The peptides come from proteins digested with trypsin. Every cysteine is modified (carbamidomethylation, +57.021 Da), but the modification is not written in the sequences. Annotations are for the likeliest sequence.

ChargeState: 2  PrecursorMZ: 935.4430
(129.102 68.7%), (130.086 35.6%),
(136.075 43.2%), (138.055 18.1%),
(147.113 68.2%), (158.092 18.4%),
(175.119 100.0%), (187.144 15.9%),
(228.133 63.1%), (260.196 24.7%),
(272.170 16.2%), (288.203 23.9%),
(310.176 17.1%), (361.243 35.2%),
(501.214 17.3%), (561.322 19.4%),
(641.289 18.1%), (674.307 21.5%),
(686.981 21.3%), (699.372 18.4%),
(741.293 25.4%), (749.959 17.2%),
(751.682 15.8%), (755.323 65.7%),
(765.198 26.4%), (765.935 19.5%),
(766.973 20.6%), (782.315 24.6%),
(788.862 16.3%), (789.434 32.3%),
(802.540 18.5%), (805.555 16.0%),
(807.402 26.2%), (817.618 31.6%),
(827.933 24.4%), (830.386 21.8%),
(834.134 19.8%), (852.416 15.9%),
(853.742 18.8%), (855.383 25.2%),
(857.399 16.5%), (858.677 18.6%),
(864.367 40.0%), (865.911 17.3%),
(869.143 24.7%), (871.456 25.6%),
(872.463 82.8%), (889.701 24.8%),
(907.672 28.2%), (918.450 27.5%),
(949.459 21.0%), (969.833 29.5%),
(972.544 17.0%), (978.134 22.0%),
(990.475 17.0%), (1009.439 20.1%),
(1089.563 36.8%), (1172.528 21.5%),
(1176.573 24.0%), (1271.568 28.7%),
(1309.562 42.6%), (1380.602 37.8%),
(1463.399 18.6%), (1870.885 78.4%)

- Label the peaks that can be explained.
  m/z 147.113: y1
m/z 260.196: y2
m/z 361.243: y3
m/z 561.322: y5
m/z 990.475: y8
m/z 228.133: b2
m/z 1009.439: b9
m/z 1172.528: b10
m/z 1309.562: b11
m/z 1380.602: b12
m/z 755.323: b13++
m/z 129.102: y1-H2O
m/z 130.086: y1-NH3
m/z 136.075: immonium Y

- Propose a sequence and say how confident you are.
  LNFSHGSHEYHAETIK
Probability correct: 0.99

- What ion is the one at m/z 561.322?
  Ion: y5. m/z: 561.322. Corresponds to the last 5 residues (AETIK), charge 1+.

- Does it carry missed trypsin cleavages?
  No, none.

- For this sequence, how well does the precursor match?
  Computed m/z 935.4476, giving -4.9 ppm error.